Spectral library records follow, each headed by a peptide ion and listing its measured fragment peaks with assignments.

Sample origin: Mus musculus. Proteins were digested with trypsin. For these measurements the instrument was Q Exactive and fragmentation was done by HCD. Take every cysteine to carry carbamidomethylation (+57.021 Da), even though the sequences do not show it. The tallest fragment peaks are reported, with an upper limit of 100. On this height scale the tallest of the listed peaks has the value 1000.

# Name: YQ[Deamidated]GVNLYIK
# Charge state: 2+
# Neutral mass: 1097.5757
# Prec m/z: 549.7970
1) 84.045	75
2) 84.081	148 (K-NH3 immonium)
3) 86.097	400 (L/I immonium)
4) 87.056	30 (N immonium)
5) 88.040	26
6) 89.060	25
7) 91.055	60
8) 99.044	191
9) 101.071	34
10) 102.055	99
11) 104.053	19
12) 104.107	18
13) 110.071	70
14) 112.087	17
15) 117.055	16
16) 119.049	60
17) 120.081	139
18) 127.086	26
19) 129.066	34
20) 129.102	179 (y1-H2O+)
21) 130.065	44
22) 130.086	87 (y1-NH3+)
23) 131.081	19
24) 133.086	30
25) 136.075	1000 (Y immonium)
26) 141.102	17
27) 147.044	38
28) 147.076	64
29) 147.112	152 (y1+)
30) 157.060	26
31) 157.097	14
32) 157.133	27
33) 159.076	20
34) 159.091	28
35) 161.081	15
36) 167.081	16
37) 171.149	31
38) 173.128	39
39) 175.071	25
40) 175.086	25
41) 175.119	64
42) 181.096	14
43) 187.071	27
44) 187.144	48
45) 199.144	23
46) 200.091	20
47) 200.139	36
48) 201.123	17
49) 202.086	63
50) 202.107	24
51) 204.491	314
52) 214.118	15
53) 215.139	31
54) 226.118	20
55) 228.134	34
56) 229.093	32
57) 234.145	50
58) 235.107	218
59) 235.120	19
60) 240.134	15
61) 247.107	17
62) 249.159	23
63) 260.197	67 (y2+)
64) 262.118	15
65) 263.103	65
66) 265.118	308 (a2+)
67) 265.134	14
68) 271.140	88 (GVN internal)
69) 273.122	38
70) 293.112	82 (b2+)
71) 302.879	50
72) 308.128	19
73) 347.229	26
74) 350.135	44 (b3+)
75) 356.229	26
76) 372.224	42
77) 379.163	33
78) 384.224	71 (GVNL internal)
79) 391.197	43 (NLY internal)
80) 392.156	39
81) 414.017	15
82) 420.177	20
83) 423.260	70 (y3+)
84) 448.218	17
85) 463.228	18
86) 495.256	19
87) 502.265	18
88) 519.289	20
89) 530.257	22
90) 536.345	23 (y4+)
91) 547.289	38
92) 565.243	44
93) 650.386	43 (y5+)
94) 664.315	21
95) 721.352	23
96) 738.377	58
97) 806.476	160 (y7+)
98) 837.442	54
99) 925.417	28
100) 935.520	47 (y8+)
//
Estimated confidence: 0.99